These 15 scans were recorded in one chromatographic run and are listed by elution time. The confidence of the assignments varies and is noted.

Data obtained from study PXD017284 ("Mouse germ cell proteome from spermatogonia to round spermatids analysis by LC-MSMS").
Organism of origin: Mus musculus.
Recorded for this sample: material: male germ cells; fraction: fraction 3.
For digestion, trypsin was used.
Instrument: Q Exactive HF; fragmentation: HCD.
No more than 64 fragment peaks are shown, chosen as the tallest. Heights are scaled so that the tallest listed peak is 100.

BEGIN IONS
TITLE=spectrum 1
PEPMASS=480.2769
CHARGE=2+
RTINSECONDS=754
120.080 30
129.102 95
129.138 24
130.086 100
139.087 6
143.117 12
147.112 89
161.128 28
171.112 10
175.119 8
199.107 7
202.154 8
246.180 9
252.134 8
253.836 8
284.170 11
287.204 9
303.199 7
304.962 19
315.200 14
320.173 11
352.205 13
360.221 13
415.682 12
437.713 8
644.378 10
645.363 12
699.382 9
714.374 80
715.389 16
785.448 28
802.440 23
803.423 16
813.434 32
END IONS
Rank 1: [Dimethyl]-KSAPSTGGVK [70%] / K[Dimethyl]SAPSTGGVK [20%]
What each peak is, assuming the first:
y1-H2O: 129.10
a1: 129.14
y1-NH3: 130.09
y1: 147.11
y2: 246.18
a3: 287.20
y3: 303.20
b3: 315.20
b7-H2O^2+: 320.17
y4: 360.22
y7: 645.36
b8: 714.37
a9: 785.45
y9: 803.42
b9: 813.43

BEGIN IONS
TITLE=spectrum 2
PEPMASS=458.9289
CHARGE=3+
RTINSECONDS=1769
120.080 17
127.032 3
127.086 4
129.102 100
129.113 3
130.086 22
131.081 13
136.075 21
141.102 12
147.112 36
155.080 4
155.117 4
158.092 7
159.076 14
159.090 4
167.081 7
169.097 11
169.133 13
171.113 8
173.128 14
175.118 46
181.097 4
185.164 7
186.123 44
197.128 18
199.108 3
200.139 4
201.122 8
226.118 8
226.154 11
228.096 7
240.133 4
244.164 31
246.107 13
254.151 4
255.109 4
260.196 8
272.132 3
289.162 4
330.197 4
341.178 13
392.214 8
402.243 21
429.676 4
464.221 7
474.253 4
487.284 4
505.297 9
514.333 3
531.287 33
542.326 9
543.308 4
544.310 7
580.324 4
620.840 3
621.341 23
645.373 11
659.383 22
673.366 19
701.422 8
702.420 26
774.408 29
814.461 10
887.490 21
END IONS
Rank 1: KSASILDKEINR isolated at M+1 [99%]
Intensity explained: 27%
Protein: Structural maintenance of chromosomes protein 6 (Smc6, Q924W5)
Position in protein: 868-879
What each peak is:
imm R: 129.11
y1-NH3: 158.09
y1: 175.12
b2-NH3: 199.11
int(SAS-H2O): 228.10
int(SAS): 246.11
y2-NH3: 272.13
y2: 289.16
y5^2+: 330.20
y3: 402.24
b5: 487.28
y4: 531.29
b10^2+: 543.31
y9^2+: 544.31
y5: 659.38
y6: 774.41
y7: 887.49

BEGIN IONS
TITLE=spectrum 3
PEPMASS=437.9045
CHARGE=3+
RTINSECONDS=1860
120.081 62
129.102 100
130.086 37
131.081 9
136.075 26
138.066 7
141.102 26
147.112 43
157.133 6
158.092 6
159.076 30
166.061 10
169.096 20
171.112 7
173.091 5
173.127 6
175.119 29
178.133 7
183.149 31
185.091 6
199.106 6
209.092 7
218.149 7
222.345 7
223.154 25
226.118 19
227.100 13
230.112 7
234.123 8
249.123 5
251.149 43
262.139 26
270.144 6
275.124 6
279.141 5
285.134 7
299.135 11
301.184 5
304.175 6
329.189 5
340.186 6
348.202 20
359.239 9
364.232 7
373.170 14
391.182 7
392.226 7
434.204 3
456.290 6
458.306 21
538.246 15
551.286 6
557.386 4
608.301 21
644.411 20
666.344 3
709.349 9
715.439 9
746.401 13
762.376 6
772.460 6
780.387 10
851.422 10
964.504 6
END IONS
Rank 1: PLHLANKFEDK [99%]
Precursor mass error: -5.0 ppm
Intensity explained: 43%
Protein: Protein disulfide-isomerase A3 (Pdia3, P27773)
Position in protein: 208-218
What each peak is:
imm F: 120.08
y1-H2O: 129.10
y1-NH3: 130.09
y1: 147.11
a2: 183.15
y2: 262.14
b3: 348.20
int(LHL): 364.23
y3-H2O: 373.17
y3: 391.18
y4: 538.25
y9^2+: 551.29
y5: 666.34
y6-H2O: 762.38
y6: 780.39
y7: 851.42
y8: 964.50

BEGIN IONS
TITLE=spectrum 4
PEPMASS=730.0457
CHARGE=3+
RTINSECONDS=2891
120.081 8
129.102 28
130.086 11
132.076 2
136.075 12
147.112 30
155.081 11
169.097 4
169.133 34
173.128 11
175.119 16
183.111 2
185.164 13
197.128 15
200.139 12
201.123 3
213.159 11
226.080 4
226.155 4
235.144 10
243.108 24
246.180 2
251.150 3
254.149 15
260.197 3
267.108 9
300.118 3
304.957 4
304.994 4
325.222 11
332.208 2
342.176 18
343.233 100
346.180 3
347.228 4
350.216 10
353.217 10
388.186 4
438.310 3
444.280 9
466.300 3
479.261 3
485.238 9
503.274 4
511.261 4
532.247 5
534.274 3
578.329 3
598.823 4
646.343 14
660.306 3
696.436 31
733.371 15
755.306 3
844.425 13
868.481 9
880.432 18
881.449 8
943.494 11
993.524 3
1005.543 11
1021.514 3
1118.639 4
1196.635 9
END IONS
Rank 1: VIHEVGKESTNIFSPSDSLK isolated at M+1 [99%]
Intensity explained: 27%
Protein: Ataxin-10 (Atxn10, P28658)
Position in protein: 339-358
What each peak is:
imm F: 120.08
y1-H2O: 129.10
y1-NH3: 130.09
y1: 147.11
a2: 185.16
b2: 213.16
y2: 260.20
int(PSD): 300.12
b3-H2O: 332.21
y3: 347.23
b3: 350.22
b4: 479.26
b5: 578.33
y6: 646.34
y7: 733.37
y8: 880.43
y9: 993.52

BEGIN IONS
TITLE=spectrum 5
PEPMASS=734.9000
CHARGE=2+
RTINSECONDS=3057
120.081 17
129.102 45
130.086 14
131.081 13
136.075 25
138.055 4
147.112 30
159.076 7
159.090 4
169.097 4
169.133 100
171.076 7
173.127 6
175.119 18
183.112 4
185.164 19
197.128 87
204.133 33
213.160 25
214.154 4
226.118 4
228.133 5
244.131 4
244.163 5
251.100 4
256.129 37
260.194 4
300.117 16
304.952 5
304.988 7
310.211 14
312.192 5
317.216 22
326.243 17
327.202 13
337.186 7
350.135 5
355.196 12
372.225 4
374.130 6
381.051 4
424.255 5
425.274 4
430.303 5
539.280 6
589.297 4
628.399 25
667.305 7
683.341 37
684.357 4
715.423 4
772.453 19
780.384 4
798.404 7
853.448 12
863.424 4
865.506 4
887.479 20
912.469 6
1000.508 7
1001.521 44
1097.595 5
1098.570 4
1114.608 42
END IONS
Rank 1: SAPVINN[Deamidated]GSPTILGK [99%]
Precursor mass error: -5.3 ppm
Intensity explained: 46%
Protein: Metastasis-associated protein MTA1 (Mta1, Q8K4B0)
Position in protein: 568-582
What each peak is:
y1-H2O: 129.10
y1-NH3: 130.09
a2: 131.08
y1: 147.11
b2: 159.08
y2: 204.13
a3: 228.13
b3: 256.13
int(PVI): 310.21
int(PTI): 312.19
y3: 317.22
a4: 327.20
b4-H2O: 337.19
b4: 355.20
int(NN[Deamidated]GS): 374.13
int(PVIN): 424.26
int(PTIL): 425.27
y4: 430.30
int(PVINN[Deamidated]): 539.28
y6: 628.40
y8: 772.45
y9: 887.48
y10: 1001.52
y11: 1114.61

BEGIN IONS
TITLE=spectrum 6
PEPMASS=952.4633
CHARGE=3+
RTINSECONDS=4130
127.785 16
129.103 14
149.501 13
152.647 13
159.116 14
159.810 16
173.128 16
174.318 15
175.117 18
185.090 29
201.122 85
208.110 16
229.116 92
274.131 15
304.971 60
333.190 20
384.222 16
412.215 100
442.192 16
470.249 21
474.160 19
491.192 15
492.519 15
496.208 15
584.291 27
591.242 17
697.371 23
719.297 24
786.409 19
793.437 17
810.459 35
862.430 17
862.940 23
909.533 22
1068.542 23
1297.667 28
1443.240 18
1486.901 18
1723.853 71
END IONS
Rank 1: VEGSSMQPSLNPGGSQSSDVVLLNHWK isolated at M+2 [85%]
Intensity explained: 63%
Protein: Mitochondrial inner membrane protease subunit 2 (Immp2l, Q8BPT6)
Position in protein: 39-65
What each peak is:
y1-H2O: 129.10
int(PS): 185.09
a2: 201.12
b2: 229.12
y2: 333.19
int(PSLN): 412.22
b5-H2O: 442.19
y3: 470.25
y4: 584.29
b6: 591.24
y5: 697.37
b7: 719.30
y6-NH3: 793.44
y6: 810.46
y16^2+: 862.43
y7: 909.53
y11: 1297.67
y16: 1723.85

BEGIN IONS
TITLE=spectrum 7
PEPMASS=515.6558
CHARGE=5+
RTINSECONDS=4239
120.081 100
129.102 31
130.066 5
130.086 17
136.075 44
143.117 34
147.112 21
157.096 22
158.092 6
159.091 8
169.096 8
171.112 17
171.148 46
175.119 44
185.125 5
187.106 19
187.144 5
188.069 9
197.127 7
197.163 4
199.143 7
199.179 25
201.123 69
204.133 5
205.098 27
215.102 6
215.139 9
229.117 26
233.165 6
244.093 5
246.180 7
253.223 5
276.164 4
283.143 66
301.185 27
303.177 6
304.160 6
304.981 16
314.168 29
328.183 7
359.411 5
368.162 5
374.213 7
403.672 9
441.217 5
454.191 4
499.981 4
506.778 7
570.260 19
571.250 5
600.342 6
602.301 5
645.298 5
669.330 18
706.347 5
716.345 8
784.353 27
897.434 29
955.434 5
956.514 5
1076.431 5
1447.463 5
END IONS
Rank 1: VVDLLTMASQHHNMVLDVEHER isolated at M+1 [90%]
Intensity explained: 25%
Protein: E3 ubiquitin-protein ligase UBR3 (Ubr3, Q5U430)
Position in protein: 738-759
What each peak is:
y1-NH3: 158.09
a2: 171.15
y1: 175.12
b2: 199.14
y2: 304.16
b3: 314.17
int(VDL): 328.18
y3: 441.22
y4: 570.26
y5: 669.33
y18^3+: 716.35
y6: 784.35
y7: 897.43

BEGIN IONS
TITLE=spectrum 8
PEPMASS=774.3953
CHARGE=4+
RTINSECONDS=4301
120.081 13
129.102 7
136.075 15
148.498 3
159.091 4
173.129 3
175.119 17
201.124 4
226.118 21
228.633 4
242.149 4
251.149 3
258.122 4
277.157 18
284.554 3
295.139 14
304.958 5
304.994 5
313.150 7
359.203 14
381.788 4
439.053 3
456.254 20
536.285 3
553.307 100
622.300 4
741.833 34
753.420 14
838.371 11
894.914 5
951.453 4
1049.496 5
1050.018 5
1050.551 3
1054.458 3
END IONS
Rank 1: AWLHNSETDQENIHLLLTPQSLPPPSR isolated at M+1 [90%]
Intensity explained: 73%
Protein: Meiosis 1 arrest protein (M1ap, Q9Z0E1)
Position in protein: 225-251
What each peak is:
imm W: 159.09
int(SL-CO): 173.13
y1: 175.12
int(SL): 201.12
int(PQ): 226.12
y4^2+: 228.63
int(LH): 251.15
b2: 258.12
y5^2+: 277.16
int(PQS-H2O): 295.14
int(PQS): 313.15
y3: 359.20
y4: 456.25
y5-NH3: 536.29
y5: 553.31
b5: 622.30
y7: 753.42
b7: 838.37
b15^2+: 894.91
b16^2+: 951.45
b18-NH3^2+: 1050.02
b9: 1054.46

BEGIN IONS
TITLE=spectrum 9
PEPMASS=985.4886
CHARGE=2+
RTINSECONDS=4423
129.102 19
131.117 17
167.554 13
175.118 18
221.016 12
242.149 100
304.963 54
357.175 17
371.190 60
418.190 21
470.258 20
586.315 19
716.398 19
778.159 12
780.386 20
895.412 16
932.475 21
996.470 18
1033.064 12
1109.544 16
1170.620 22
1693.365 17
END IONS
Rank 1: LQEVLDYLTN[Deamidated]SASLQM[Oxidation]K [90%]
Precursor mass error: -4.4 ppm
Intensity explained: 49%
Protein: NEDD8-activating enzyme E1 catalytic subunit (Uba3, Q8C878)
Position in protein: 382-398
What each peak is:
y1-H2O: 129.10
b2: 242.15
int(QEV): 357.18
b3: 371.19
b4: 470.26
y7: 780.39
y8: 895.41
y10: 1109.54

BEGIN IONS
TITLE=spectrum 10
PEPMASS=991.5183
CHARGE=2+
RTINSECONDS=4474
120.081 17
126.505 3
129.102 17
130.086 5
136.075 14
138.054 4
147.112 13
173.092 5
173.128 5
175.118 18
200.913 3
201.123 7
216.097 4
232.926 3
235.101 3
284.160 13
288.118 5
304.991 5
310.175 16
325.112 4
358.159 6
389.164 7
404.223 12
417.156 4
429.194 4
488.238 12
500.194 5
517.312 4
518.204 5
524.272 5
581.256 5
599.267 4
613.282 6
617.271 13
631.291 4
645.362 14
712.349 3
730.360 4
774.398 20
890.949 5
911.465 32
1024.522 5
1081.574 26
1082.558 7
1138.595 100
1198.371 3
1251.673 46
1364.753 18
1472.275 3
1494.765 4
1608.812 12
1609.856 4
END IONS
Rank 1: VTTADELLGGLHEQLTQR isolated at M+1 [99%]
Intensity explained: 70%
Protein: A-kinase anchor protein 9 (Akap9, Q70FJ1)
Position in protein: 331-348
What each peak is:
int(TA): 173.09
a2: 173.13
y1: 175.12
b2: 201.12
b3-H2O: 284.16
int(TAD): 288.12
int(DEL): 358.16
int(TTAD): 389.16
y3: 404.22
int(TADE): 417.16
int(ADEL): 429.19
b5: 488.24
y4: 517.31
b6-H2O: 599.27
b6: 617.27
y5: 645.36
b7-H2O: 712.35
b7: 730.36
y6: 774.40
y16^2+: 890.95
y7: 911.47
y9: 1081.57
y10: 1138.60
y11: 1251.67
y12: 1364.75
y14: 1608.81

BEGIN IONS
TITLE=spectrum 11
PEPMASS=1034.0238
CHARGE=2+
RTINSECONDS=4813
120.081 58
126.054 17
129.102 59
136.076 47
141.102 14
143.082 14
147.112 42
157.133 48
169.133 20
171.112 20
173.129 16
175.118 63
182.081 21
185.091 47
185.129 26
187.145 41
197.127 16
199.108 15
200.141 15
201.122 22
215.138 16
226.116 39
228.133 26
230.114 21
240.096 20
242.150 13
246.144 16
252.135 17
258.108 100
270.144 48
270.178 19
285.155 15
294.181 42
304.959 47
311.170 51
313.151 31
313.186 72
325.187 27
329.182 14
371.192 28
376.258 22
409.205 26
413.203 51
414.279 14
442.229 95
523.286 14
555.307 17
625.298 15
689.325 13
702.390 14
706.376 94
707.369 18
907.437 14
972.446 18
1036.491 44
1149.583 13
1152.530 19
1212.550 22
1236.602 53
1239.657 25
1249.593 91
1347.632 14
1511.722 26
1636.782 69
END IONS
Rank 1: AIQEIFQSISENPSIDFK isolated at M+1 [99%]
Intensity explained: 43%
Protein: Kinesin-like protein KIF27 (Kif27, Q7M6Z4)
Position in protein: 113-130
What each peak is:
imm F: 120.08
y1-H2O: 129.10
y1: 147.11
a2: 157.13
b2: 185.13
y2: 294.18
int(QSI-H2O): 311.17
b3: 313.19
int(QSI): 329.18
int(IQE): 371.19
y3: 409.21
int(PSID): 413.20
b4: 442.23
b5: 555.31
b6: 702.39
y6: 706.38
y9: 1036.49
y10: 1149.58
y11: 1236.60
y12-NH3: 1347.63
y13: 1511.72

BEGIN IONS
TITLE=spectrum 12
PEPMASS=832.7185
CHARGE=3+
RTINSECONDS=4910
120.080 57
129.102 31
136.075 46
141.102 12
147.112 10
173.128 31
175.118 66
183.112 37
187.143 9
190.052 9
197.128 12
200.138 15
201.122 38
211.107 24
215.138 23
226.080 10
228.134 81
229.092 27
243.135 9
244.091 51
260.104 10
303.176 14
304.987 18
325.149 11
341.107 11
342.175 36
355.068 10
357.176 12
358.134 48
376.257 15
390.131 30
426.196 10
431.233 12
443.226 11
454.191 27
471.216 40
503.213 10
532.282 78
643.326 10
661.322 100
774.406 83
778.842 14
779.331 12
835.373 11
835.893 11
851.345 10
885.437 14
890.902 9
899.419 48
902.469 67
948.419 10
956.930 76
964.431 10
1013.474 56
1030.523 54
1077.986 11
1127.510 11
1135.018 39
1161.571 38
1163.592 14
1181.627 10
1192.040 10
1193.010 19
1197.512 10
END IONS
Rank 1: no reliable match

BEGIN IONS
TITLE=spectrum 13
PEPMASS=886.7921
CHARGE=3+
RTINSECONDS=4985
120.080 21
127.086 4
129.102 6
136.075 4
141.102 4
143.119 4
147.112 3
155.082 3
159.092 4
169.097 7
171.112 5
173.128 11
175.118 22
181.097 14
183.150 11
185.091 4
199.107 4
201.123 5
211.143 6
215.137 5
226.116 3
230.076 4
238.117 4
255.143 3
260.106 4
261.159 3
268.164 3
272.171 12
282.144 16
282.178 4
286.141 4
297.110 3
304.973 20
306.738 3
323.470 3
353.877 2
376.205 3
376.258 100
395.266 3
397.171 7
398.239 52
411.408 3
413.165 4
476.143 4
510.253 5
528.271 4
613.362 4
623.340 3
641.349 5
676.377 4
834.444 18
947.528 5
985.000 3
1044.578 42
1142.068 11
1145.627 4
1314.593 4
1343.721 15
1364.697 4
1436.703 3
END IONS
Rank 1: ELGDLLVDNMDVPTTPLSAYQIPR isolated at M+1 [85%]
Intensity explained: 33%
Protein: GRB2-associated-binding protein 2 (Gab2, Q9Z1S8)
Position in protein: 302-325
What each peak is:
imm Y: 136.08
y1: 175.12
a2: 215.14
y2-NH3: 255.14
y2: 272.17
b3-H2O: 282.14
int(LGD): 286.14
b4-H2O: 397.17
int(DNMD): 476.14
b5-H2O: 510.25
b5: 528.27
b6-H2O: 623.34
b6: 641.35
y5: 676.38
y7: 834.44
y8: 947.53
y9: 1044.58
y10: 1145.63
y12: 1343.72

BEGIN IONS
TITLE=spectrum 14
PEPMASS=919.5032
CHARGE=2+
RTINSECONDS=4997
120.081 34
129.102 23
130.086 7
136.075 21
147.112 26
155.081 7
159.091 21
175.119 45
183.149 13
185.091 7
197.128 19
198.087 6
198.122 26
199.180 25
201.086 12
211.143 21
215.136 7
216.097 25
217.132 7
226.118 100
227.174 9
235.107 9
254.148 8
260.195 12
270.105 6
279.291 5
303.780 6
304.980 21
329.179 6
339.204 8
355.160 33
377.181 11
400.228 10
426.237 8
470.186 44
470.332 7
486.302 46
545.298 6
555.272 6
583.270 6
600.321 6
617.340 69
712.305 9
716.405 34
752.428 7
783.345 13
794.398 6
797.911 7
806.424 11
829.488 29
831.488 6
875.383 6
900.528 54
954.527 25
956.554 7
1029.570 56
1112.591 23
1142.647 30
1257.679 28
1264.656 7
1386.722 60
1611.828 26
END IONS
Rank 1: LLPQEDLEALVMPTLR [99%]
Precursor mass error: -5.5 ppm
Intensity explained: 67%
Protein: Serine/threonine-protein phosphatase 2A 65 kDa regulatory subunit A alpha isoform (Ppp2r1a, Q76MZ3)
Position in protein: 234-249
What each peak is:
y1: 175.12
int(LP-CO): 183.15
int(TL-H2O): 197.13
int(PQ-CO): 198.12
a2: 199.18
int(EA): 201.09
int(LP): 211.14
int(TL): 215.14
int(PQ): 226.12
b2: 227.17
int(LPQ): 339.20
int(PQE): 355.16
int(PQED): 470.19
y4: 486.30
int(PQEDL): 583.27
y5-NH3: 600.32
y5: 617.34
int(PQEDLE): 712.31
y6: 716.41
y14-NH3^2+: 797.91
y14^2+: 806.42
y7: 829.49
y8: 900.53
y9: 1029.57
y10: 1142.65
y11: 1257.68
y12: 1386.72
y14: 1611.83

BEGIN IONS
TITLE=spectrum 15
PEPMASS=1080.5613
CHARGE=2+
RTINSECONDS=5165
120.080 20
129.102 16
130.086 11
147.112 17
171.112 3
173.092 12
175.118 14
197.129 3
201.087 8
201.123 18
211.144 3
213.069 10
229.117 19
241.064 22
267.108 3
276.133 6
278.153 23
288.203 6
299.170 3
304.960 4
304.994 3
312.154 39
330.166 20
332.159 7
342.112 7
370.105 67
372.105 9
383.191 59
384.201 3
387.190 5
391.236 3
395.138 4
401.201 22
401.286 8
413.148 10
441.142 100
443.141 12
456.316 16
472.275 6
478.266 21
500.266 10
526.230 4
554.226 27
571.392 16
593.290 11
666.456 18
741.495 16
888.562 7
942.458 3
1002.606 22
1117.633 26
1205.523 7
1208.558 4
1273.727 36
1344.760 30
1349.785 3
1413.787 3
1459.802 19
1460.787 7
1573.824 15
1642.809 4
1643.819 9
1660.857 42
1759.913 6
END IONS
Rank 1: DLTAVSNN[Deamidated]AGVDNFGLGLLLR [95%] / DLTAVSN[Deamidated]NAGVDNFGLGLLLR [5%]
Precursor mass error: -6.6 ppm
Intensity explained: 49%
Protein: Succinyl-CoA:3-ketoacid coenzyme A transferase 1, mitochondrial (Oxct1, Q9D0K2)
Position in protein: 84-104
What each peak is, assuming the first:
imm F: 120.08
int(AV): 171.11
int(TA): 173.09
y1: 175.12
a2: 201.12
b2: 229.12
y2: 288.20
b3-H2O: 312.15
b3: 330.17
b4-H2O: 383.19
b4: 401.20
y3: 401.29
a5: 472.28
b5: 500.27
y5: 571.39
y7: 741.50
y8: 888.56
y9: 1002.61
y10: 1117.63
y12: 1273.73
y13: 1344.76
y15: 1573.82
y16-NH3: 1643.82
y16: 1660.86
y17: 1759.91